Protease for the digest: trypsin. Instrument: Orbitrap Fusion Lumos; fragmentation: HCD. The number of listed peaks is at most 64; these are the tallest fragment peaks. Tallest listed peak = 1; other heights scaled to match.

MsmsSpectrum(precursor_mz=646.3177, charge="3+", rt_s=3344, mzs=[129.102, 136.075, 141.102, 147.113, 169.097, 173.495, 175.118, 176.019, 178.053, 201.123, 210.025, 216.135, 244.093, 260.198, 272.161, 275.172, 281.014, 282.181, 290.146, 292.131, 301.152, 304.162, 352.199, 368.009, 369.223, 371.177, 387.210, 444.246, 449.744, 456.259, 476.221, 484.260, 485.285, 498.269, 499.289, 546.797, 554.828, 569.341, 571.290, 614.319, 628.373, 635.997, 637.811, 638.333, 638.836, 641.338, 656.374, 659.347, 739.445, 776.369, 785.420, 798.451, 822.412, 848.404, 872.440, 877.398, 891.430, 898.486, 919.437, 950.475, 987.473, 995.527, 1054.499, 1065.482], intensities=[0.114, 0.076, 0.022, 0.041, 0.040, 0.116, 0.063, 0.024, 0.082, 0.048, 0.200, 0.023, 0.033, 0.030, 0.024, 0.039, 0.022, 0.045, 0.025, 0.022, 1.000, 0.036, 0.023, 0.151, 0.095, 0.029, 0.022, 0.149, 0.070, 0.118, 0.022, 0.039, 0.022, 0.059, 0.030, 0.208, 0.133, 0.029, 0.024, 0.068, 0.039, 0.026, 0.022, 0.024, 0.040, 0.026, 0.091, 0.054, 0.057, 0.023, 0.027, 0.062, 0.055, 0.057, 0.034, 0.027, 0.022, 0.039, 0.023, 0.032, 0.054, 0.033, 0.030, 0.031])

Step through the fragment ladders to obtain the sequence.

From precursor m/z 646.3177 and charge 3+, the neutral mass comes to 1935.931 Da.

Starting from water plus a proton (19.018), the y series reads from the C-terminus:
y1 175.118: +156.100 = R
y3 369.223: +194.105 = perhaps P + P
y4 456.259: +87.036 = S
y5 569.341: +113.082 = L/I
y6 656.374: +87.033 = S
y7 785.420: +129.046 = E
y8 872.440: +87.020 = S
y9 987.473: +115.033 = D
How far from the last y ion to MH+? 949.47 = a gap that this step does not resolve

The b series goes from the N-terminus, and its starting value is a proton (1.007):
b? 485.285: +484.278 = a gap that this step does not resolve
b? 659.347: +174.062 = perhaps S + S
b? 822.412: +163.065 = Y
b? 950.475: +128.063 = Q

Reading, N- to C-terminus: {484.278}{174.062}YQDSESLS{194.105}R (unresolved stretches are given as masses). Any L could be I.

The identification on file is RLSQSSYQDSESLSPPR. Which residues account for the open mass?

RLSQ accounts for the 484.278 gap (calc. 484.276).
SS accounts for the 174.062 gap (calc. 174.064).
PP accounts for the 194.105 gap (calc. 194.106).
Whole peptide: calculated 1935.929 Da, measured 1935.931.

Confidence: confident
Interpreted peaks: 456.259 [y4], 369.223 [y3], 656.374 [y6], 136.075 [imm Y], 175.118 [y1], 822.412 [b7], 659.347 [b6], 987.473 [y9], 872.440 [y8], 950.475 [b8], 1065.482 [b9], 569.341 [y5], 785.420 [y7], 641.338 [b6-H2O], 352.199 [y3-NH3], 485.285 [b4]